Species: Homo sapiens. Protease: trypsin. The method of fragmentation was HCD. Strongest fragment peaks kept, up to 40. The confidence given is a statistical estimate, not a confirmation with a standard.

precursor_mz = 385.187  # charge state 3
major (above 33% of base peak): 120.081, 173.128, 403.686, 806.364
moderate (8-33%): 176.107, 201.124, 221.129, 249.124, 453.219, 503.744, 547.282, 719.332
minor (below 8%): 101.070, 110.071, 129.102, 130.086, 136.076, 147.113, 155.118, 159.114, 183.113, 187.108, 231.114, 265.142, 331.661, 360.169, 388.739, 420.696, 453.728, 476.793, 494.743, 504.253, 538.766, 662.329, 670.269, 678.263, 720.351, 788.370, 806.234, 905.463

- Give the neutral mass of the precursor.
  In daltons, 1152.539, from (m/z − 1.00728) × 3.

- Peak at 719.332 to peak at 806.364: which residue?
  The interval measures 87.032 and matches serine (S), residue mass 87.032.

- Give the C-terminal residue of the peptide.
  Lysine [K].

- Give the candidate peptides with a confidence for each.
  FTVSGDERDK (0.99)

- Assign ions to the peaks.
  120.081  F immonium
806.364  y7
173.128  int TV-CO
403.686  y7^2
221.129  a2
453.219  y8^2
719.332  y6
201.124  int TV
249.124  b2
547.282  y4
503.744  y9^2
360.169  y6^2
129.102  y1-H2O
159.114  int VS-CO
130.086  y1-NH3
147.113  y1
183.113  int TV-H2O
231.114  b2-H2O
494.743  y9-H2O^2
187.108  int VS
331.661  y5^2
265.142  y4-H2O^2

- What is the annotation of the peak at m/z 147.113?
  The annotation at m/z 147.113 is y1, which stands for the last residue (K), charge 1+.

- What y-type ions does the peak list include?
  y1, y4, y5, y6, y7, y8 and y9.

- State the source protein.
  N-acylethanolamine-hydrolyzing acid amidase (NAAA, Q02083), residues 189 to 198.

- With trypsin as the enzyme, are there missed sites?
  Cleavage did not occur after R8; the total is 1.